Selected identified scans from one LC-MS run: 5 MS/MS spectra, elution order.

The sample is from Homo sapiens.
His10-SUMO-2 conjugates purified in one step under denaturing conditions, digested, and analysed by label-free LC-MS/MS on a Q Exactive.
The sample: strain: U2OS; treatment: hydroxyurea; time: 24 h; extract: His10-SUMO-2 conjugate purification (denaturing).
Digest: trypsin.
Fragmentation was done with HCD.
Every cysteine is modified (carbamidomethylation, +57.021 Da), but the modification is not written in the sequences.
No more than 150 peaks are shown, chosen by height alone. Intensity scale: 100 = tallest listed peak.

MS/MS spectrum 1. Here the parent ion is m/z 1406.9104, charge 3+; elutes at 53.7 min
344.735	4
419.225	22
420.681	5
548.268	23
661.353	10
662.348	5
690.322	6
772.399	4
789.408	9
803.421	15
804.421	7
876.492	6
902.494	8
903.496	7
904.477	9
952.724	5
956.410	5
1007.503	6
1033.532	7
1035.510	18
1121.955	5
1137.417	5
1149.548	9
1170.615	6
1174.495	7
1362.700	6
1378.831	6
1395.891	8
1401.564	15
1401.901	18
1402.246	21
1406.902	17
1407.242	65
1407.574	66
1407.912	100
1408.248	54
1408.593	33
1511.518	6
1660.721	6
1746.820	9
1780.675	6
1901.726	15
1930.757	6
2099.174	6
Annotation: y4 = 419.225 | y5 +E = 548.268 | y6 +I = 661.353 | y7 +Q = 789.408 | y8 +L = 902.494 | y9 +M = 1033.532 | y10 +H = 1170.615 | y16 = 1746.820 | b6 = 690.322 | b7 +L = 803.421 | b8 +T = 904.477 | b9 +M = 1035.510 | b10 +N = 1149.548 | y7-NH3 = 772.399 | p³⁺ = 1406.902 | b7 isotope = 804.421 | y8 isotope = 903.496 | p³⁺ isotope = 1407.242 | p³⁺ 2nd isotope = 1407.574 | p³⁺ 3rd isotope = 1407.912
Top candidate: FRSANNLTMNCCENCGGYCYSGSGQCHMLQIEGQSK
Match confidence: 90%

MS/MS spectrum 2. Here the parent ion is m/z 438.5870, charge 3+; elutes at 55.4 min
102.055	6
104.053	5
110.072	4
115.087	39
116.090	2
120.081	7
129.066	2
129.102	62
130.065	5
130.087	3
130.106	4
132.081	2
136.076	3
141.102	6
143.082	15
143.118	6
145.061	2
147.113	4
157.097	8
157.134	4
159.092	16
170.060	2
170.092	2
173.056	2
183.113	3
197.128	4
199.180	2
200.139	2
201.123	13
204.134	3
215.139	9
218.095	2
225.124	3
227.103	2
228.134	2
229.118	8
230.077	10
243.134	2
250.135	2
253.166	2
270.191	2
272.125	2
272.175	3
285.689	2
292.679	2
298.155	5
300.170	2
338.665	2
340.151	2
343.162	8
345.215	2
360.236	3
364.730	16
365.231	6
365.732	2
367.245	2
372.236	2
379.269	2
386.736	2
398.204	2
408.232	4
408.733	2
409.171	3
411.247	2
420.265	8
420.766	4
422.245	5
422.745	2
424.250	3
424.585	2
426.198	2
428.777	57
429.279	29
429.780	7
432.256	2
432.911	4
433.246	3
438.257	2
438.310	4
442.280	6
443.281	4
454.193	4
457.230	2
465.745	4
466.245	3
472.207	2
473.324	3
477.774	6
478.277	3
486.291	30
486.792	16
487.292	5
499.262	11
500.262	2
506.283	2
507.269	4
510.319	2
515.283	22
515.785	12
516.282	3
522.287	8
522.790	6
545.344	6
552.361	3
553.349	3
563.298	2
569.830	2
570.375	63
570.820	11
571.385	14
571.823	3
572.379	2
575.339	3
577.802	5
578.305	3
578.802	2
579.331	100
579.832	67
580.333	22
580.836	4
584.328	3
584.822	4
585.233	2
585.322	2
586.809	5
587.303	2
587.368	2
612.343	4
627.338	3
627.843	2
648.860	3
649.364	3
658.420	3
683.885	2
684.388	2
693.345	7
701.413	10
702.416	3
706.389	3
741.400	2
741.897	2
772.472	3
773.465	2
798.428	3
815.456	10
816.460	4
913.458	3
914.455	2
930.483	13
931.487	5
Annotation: y1 +K = 147.113 | y2 +G = 204.134 | y3 +R = 360.236 | y5 +QV = 587.368 | y6²⁺ +R = 372.236 | y7²⁺ +L = 428.777 | y8²⁺ +D = 486.291 | y9²⁺ +W = 579.331 | b1 +(carb)-I = 157.097 | b9²⁺ = 584.328 | y1-NH3 = 130.087 | y4-NH3 = 442.280 | y7-NH3²⁺ = 420.265 | y8-NH3²⁺ = 477.774 | y9-NH3²⁺ = 570.820 | a1 = 129.102 | p-NH3³⁺ = 432.911 | QV-CO internal = 200.139 | DL-CO internal = 201.123 | QV internal = 228.134 | DL internal = 229.118 | LR internal = 270.191 | Imm-W = 159.092 | a1 isotope = 130.106 | y7-NH3²⁺ isotope = 420.766 | y7²⁺ isotope = 429.279 | y7²⁺ 2nd isotope = 429.780 | p-NH3³⁺ isotope = 433.246 | y8-NH3²⁺ isotope = 478.277 | y8²⁺ isotope = 486.792 | y8²⁺ 2nd isotope = 487.292 | y9²⁺ isotope = 579.832 | y9²⁺ 2nd isotope = 580.333 | y9²⁺ 3rd isotope = 580.836
Top candidate: (carb)-IWDLRQVRGK
Match confidence: 99%

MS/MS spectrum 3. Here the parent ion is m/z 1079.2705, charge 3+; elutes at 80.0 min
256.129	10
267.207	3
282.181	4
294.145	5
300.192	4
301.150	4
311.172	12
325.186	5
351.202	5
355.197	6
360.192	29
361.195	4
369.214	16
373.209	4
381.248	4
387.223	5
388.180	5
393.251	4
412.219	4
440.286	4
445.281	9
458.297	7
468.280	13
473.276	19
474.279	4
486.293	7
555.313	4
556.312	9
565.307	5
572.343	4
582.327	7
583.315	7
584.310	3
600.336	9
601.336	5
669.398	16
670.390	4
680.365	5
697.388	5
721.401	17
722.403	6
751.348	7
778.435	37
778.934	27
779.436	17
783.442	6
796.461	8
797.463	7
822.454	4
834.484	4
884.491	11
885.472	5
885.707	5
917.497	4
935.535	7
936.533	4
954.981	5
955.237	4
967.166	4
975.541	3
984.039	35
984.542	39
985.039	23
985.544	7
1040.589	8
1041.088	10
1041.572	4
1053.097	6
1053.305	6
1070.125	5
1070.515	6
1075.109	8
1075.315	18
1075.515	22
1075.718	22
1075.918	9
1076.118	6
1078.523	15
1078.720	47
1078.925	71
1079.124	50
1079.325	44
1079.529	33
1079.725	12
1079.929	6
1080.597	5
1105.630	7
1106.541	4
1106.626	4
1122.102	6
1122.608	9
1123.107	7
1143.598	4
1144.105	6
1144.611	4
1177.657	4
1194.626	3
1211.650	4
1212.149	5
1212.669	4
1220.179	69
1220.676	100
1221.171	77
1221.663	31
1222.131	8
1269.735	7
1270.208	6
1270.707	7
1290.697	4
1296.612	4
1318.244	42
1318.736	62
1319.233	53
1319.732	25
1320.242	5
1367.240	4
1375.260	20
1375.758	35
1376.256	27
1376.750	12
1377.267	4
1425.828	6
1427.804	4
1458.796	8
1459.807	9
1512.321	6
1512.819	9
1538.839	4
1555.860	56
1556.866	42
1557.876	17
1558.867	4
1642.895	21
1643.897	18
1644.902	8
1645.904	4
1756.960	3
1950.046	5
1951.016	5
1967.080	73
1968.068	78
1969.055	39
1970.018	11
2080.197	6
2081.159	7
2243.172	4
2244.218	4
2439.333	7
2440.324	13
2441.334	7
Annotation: y6 = 721.401 | y7 +L = 834.484 | y8 +T = 935.535 | y10 +GI = 1105.630 | y14 = 1458.796 | y15 +P = 1555.860 | y15²⁺ = 778.435 | y16 +S = 1642.895 | y19 +PNL = 1967.080 | y19²⁺ = 984.039 | y20²⁺ +I = 1040.589 | y21²⁺ +Y = 1122.102 | y23 +PV = 2439.333 | y23²⁺ = 1220.179 | y25²⁺ +PV = 1318.244 | y26²⁺ +N = 1375.260 | b3 +VLS = 300.192 | b4 +S = 387.223 | b5 +V = 486.293 | b6 +N = 600.336 | b7 +P = 697.388 | b8 +V = 796.461 | y15-NH3 = 1538.839 | y19-NH3 = 1950.046 | y23-NH3²⁺ = 1211.650 | y28-NH3²⁺ = 1459.807 | b3-H2O = 282.181 | b4-H2O = 369.214 | b5-H2O = 468.280 | b6-H2O = 582.327 | b6-NH3 = 583.315 | b7-NH3 = 680.365 | b10-NH3 = 975.541 | a5 = 458.297 | a6 = 572.343 | a7 = 669.398 | SVN internal = 301.150 | VNP internal = 311.172 | IPN internal = 325.186 | PVY internal = 360.192 | SSVN internal = 388.180 | PVPV internal = 393.251 | PNLS internal = 412.219 | PVYI internal = 473.276 | PVPVY internal = 556.312 | PVY internal isotope = 361.195 | PVYI internal isotope = 474.279 | b6 isotope = 601.336 | y6 isotope = 722.403 | y15²⁺ isotope = 778.934 | y15²⁺ 2nd isotope = 779.436 | b8 isotope = 797.463 | y8 isotope = 936.533 | y19²⁺ isotope = 984.542 | y19²⁺ 2nd isotope = 985.039 | y19²⁺ 3rd isotope = 985.544 | y20²⁺ isotope = 1041.088 | y10 isotope = 1106.626 | y21²⁺ isotope = 1122.608 | y21²⁺ 2nd isotope = 1123.107 | y23-NH3²⁺ isotope = 1212.149 | y23²⁺ isotope = 1220.676 | y23²⁺ 2nd isotope = 1221.171 | y23²⁺ 3rd isotope = 1221.663 | y25²⁺ isotope = 1318.736 | y25²⁺ 2nd isotope = 1319.233 | y25²⁺ 3rd isotope = 1319.732 | y26²⁺ isotope = 1375.758 | y26²⁺ 2nd isotope = 1376.256 | y26²⁺ 3rd isotope = 1376.750 | y15 isotope = 1556.866 | y15 2nd isotope = 1557.876 | y15 3rd isotope = 1558.867 | y16 isotope = 1643.897 | y16 2nd isotope = 1644.902 | y16 3rd isotope = 1645.904 | y19 isotope = 1968.068 | y19 2nd isotope = 1969.055 | y23 isotope = 2440.324 | y23 2nd isotope = 2441.334
Top candidate: VLSSVNPVPVYIPNLSPPANAGITLPTRGYK isolated at M+1
Match confidence: 90%

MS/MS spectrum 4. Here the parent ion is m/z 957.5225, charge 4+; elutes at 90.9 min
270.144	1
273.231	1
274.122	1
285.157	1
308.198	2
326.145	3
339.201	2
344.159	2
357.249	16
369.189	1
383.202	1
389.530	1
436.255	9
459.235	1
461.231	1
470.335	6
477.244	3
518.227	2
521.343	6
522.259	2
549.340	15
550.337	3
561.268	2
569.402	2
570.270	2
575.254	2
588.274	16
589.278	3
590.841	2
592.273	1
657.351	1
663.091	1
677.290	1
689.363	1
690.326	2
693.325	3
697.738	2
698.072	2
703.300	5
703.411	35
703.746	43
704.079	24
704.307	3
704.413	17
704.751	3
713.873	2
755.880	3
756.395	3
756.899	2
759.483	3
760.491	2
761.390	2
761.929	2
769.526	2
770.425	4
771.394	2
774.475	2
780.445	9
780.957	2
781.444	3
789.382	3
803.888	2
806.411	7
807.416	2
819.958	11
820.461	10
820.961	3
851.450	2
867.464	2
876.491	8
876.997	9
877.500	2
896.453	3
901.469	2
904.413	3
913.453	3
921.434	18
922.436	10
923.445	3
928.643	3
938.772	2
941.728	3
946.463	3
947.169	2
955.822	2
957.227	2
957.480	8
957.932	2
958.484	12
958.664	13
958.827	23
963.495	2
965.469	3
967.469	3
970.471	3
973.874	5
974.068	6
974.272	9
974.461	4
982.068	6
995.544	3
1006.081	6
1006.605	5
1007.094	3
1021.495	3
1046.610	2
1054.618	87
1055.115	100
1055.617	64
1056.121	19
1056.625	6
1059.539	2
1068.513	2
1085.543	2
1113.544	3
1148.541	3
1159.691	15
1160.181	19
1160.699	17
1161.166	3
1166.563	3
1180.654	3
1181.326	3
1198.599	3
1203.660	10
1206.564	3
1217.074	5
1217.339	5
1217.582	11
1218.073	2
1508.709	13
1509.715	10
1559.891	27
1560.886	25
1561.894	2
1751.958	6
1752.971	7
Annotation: y3 +PLK = 357.249 | y4 +L = 470.335 | y5 +V = 569.402 | y7 +SI = 769.526 | y14 = 1559.891 | y14²⁺ = 780.445 | y18²⁺ = 1006.081 | y19²⁺ +P = 1054.618 | y19³⁺ = 703.411 | y21²⁺ +PL = 1159.691 | b5 = 522.259 | b7 +GN = 693.325 | b8 +L = 806.411 | b9 +D = 921.434 | b15 = 1508.709 | b3-H2O = 270.144 | b6-H2O = 561.268 | b8-NH3 = 789.382 | b9-NH3 = 904.413 | b11-NH3 = 1148.541 | GNL internal = 285.157 | PLP internal = 308.198 | QPL internal = 339.201 | GTGQ internal = 344.159 | QPLP internal = 436.255 | PPLQI internal = 549.340 | y19³⁺ isotope = 703.746 | y19³⁺ 2nd isotope = 704.079 | y19³⁺ 3rd isotope = 704.413 | b8 isotope = 807.416 | b9 isotope = 922.436 | b9 2nd isotope = 923.445 | y19²⁺ isotope = 1055.115 | y19²⁺ 2nd isotope = 1055.617 | y19²⁺ 3rd isotope = 1056.121 | b15 isotope = 1509.715 | y14 isotope = 1560.886 | y14 2nd isotope = 1561.894
Top candidate: LSSSFGNLDPFGTGQPLPPLQIPQQTAQHSIVLPLK isolated at M+1
Match confidence: 90%

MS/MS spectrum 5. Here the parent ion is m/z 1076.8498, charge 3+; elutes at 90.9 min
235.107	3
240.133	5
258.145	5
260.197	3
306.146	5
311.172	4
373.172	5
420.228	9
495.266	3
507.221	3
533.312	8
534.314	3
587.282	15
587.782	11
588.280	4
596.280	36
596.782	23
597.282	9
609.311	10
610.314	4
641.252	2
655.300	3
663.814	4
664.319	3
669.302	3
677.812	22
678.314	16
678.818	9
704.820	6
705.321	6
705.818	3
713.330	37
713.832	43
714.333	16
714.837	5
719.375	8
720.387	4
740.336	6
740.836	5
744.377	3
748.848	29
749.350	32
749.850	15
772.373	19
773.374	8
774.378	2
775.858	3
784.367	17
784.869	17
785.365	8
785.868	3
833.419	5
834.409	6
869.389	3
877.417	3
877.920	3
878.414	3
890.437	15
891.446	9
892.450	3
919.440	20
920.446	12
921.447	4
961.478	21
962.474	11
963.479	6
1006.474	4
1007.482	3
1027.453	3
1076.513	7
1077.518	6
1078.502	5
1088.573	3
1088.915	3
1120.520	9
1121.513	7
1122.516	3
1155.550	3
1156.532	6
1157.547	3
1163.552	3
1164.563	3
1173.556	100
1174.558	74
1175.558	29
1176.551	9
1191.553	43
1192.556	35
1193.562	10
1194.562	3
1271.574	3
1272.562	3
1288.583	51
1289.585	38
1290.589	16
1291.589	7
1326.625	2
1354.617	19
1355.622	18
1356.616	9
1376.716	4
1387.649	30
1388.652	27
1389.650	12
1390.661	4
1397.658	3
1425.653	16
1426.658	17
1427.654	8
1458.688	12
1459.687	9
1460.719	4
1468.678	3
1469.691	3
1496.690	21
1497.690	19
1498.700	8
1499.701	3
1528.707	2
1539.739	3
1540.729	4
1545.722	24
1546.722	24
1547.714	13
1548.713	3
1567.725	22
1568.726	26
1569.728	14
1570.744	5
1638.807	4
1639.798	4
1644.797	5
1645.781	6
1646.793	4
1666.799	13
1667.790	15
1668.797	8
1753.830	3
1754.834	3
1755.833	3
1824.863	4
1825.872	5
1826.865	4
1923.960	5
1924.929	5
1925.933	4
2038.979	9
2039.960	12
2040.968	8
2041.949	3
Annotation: y2 +IK = 260.197 | y3 +C = 420.228 | y4 +L = 533.312 | y6 +GE = 719.375 | y7 +N = 833.419 | y8 +G = 890.437 | y9 +A = 961.478 | y11 +PD = 1173.556 | y11²⁺ = 587.282 | y12 +D = 1288.583 | y13 +V = 1387.649 | y14 +A = 1458.688 | y15 +S = 1545.722 | y16 +V = 1644.797 | y11-H2O = 1155.550 | y11-NH3 = 1156.532 | y15-NH3 = 1528.707 | b4-NH3 = 495.266 | b5-NH3 = 609.311 | b6-NH3 = 772.373 | b7-NH3 = 919.440 | b8-NH3 = 1006.474 | b9-NH3 = 1120.520 | b10-NH3 = 1191.553 | b10-NH3²⁺ = 596.280 | b11-NH3 = 1354.617 | b11-NH3²⁺ = 677.812 | b12-NH3 = 1425.653 | b12-NH3²⁺ = 713.330 | b13-NH3 = 1496.690 | b13-NH3²⁺ = 748.848 | b14-NH3 = 1567.725 | b14-NH3²⁺ = 784.367 | b15-NH3 = 1666.799 | b16-NH3 = 1753.830 | b16-NH3²⁺ = 877.417 | b17-NH3 = 1824.863 | b19-NH3 = 2038.979 | FS internal = 235.107 | AVS-H2O internal = 240.133 | AVS internal = 258.145 | AYA internal = 306.146 | SAVD internal = 373.172 | y4 isotope = 534.314 | y11²⁺ isotope = 587.782 | y11²⁺ 2nd isotope = 588.280 | b10-NH3²⁺ isotope = 596.782 | b10-NH3²⁺ 2nd isotope = 597.282 | b5-NH3 isotope = 610.314 | b11-NH3²⁺ isotope = 678.314 | b11-NH3²⁺ 2nd isotope = 678.818 | b12-NH3²⁺ isotope = 713.832 | b12-NH3²⁺ 2nd isotope = 714.333 | b12-NH3²⁺ 3rd isotope = 714.837 | b13-NH3²⁺ isotope = 749.350 | b13-NH3²⁺ 2nd isotope = 749.850 | b6-NH3 isotope = 773.374 | b6-NH3 2nd isotope = 774.378 | b14-NH3²⁺ isotope = 784.869 | b14-NH3²⁺ 2nd isotope = 785.365 | b14-NH3²⁺ 3rd isotope = 785.868 | b16-NH3²⁺ isotope = 877.920 | b16-NH3²⁺ 2nd isotope = 878.414 | y8 isotope = 891.446 | y8 2nd isotope = 892.450 | b7-NH3 isotope = 920.446 | b7-NH3 2nd isotope = 921.447 | y9 isotope = 962.474 | y9 2nd isotope = 963.479 | b8-NH3 isotope = 1007.482 | y11 isotope = 1174.558 | y11 2nd isotope = 1175.558 | b10-NH3 isotope = 1192.556 | b10-NH3 2nd isotope = 1193.562 | b10-NH3 3rd isotope = 1194.562 | y12 isotope = 1289.585 | y12 2nd isotope = 1290.589 | y12 3rd isotope = 1291.589 | b11-NH3 isotope = 1355.622 | b11-NH3 2nd isotope = 1356.616 | y13 isotope = 1388.652 | y13 2nd isotope = 1389.650 | y13 3rd isotope = 1390.661 | b12-NH3 isotope = 1426.658 | b12-NH3 2nd isotope = 1427.654 | y14 isotope = 1459.687 | b13-NH3 isotope = 1497.690 | b13-NH3 2nd isotope = 1498.700 | b13-NH3 3rd isotope = 1499.701 | y15 isotope = 1546.722 | y15 2nd isotope = 1547.714 | y15 3rd isotope = 1548.713 | b14-NH3 isotope = 1568.726 | b14-NH3 2nd isotope = 1569.728 | b14-NH3 3rd isotope = 1570.744 | b15-NH3 isotope = 1667.790 | b15-NH3 2nd isotope = 1668.797 | b16-NH3 isotope = 1754.834 | b16-NH3 2nd isotope = 1755.833 | b17-NH3 isotope = 1825.872 | b17-NH3 2nd isotope = 1826.865
Top candidate: QRNLNYFSNAYAAAVSAVDPDAGNGELCIK
Match confidence: 90%